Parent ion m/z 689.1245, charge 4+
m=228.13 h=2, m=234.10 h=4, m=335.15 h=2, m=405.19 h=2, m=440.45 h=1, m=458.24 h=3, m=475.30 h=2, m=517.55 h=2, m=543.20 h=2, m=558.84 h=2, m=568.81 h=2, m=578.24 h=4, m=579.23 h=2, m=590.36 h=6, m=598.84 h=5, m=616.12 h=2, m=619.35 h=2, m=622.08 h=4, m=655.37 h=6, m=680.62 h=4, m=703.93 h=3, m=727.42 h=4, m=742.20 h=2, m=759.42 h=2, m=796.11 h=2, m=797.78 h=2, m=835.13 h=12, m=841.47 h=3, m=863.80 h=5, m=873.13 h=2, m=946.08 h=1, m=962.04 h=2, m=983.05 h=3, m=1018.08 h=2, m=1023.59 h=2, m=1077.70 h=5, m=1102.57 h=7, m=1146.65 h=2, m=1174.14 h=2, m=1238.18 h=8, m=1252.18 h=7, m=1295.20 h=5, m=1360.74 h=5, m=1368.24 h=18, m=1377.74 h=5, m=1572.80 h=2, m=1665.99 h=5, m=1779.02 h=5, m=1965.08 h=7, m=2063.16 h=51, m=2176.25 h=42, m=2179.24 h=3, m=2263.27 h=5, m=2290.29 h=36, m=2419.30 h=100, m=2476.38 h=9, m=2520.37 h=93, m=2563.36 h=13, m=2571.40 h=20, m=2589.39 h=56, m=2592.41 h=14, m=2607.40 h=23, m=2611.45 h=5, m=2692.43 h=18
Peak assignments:
ion	m/z
QV internal	228.13
y2	234.10
y3	335.15
b8^2	475.30
y5	578.24
b17^3	655.37
b12^2	703.93
b18-NH3^2	1023.59
b9	1077.70
b22-NH3^2	1252.18
b23-H2O^2	1295.20
b15	1779.02
b18	2063.16
b19	2176.25
b20	2290.29
b21	2419.30
b22	2520.37
b23-H2O	2589.39
b23	2607.40
Matches:
- HSKRTLLIKTVETRDGQVINETSQ: 90%
Mods: none; Monoisotopic mass: 2752.4832 Da; Precursor mass error: -5.2 ppm; Residues the ladder does not order: H1-I8, T10-E12, T13-D15, G16-Q17

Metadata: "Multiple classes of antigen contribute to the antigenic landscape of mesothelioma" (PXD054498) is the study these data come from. Sample species: Homo sapiens. Conditions of this sample: material: pleural effusion cells; clinical group: epithelioid malignant pleural mesothelioma; extract: HLA class I peptides (W6/32 immunoprecipitation). Sample preparation did not include digestion with a protease. Mass spectrometer used: Bruker Daltonics timsTOF series.